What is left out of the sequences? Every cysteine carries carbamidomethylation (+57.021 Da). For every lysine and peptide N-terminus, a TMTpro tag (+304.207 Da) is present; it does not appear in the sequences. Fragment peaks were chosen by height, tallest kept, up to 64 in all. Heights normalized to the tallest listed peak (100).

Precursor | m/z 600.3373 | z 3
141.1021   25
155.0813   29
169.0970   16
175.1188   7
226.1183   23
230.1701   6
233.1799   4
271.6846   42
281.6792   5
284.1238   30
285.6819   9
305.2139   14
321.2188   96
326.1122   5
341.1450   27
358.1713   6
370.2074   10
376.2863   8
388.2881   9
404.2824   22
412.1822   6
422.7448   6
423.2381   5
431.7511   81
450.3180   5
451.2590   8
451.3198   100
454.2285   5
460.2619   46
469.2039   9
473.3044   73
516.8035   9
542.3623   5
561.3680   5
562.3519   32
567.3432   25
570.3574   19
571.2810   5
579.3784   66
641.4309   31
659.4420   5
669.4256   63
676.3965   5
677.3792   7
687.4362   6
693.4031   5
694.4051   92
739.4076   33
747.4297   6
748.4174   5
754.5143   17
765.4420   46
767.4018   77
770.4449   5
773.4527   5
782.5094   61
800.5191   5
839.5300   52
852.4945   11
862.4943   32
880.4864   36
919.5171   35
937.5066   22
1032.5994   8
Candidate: VS[Phospho]PVLGPADQK
Confidence: near certain
Alternatives: none found
Mods: phosphorylation on S2
Precursor mass error: +0.8 ppm
Intensity explained: 79%
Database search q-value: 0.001
Species: Homo sapiens
Order not shown by the fragments: P3-V4
Peak assignments: 141.10: int(PA-CO), 155.08: int(GP), 169.10: int(PA), 226.12: int(GPA), 281.68: y2-NH3++, 284.12: int(PAD), 305.21: whole tag, 341.15: int(GPAD), 376.29: a1, 404.28: b1, 412.18: int(PADQ), 422.74: y5-H2O++, 423.24: y5-NH3++, 431.75: y5++, 451.26: y6-H2O++, 451.32: y1, 460.26: y6++, 473.30: b2-H3PO4, 516.80: y7++, 561.37: y2-H2O, 562.35: y2-NH3, 570.36: b3-H3PO4, 571.28: b2, 579.38: y2, 669.43: b4-H3PO4, 676.40: y3-H2O, 677.38: y3-NH3, 694.41: y3, 739.41: a4, 747.43: y4-H2O, 748.42: y4-NH3, 765.44: y4, 767.40: b4, 782.51: b5-H3PO4, 839.53: b6-H3PO4, 852.49: a5, 862.49: y5, 880.49: b5, 919.52: y6, 937.51: b6, 1032.60: y7

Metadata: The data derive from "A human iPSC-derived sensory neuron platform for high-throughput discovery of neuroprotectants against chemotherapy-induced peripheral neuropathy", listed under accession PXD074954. The sample is from Homo sapiens. Recorded for this sample: run type: fraction series; extract: Fe-NTA phosphopeptide enrichment; fraction: 12. The digest was prepared with trypsin. Recorded with HCD fragmentation (instrument: Orbitrap Ascend).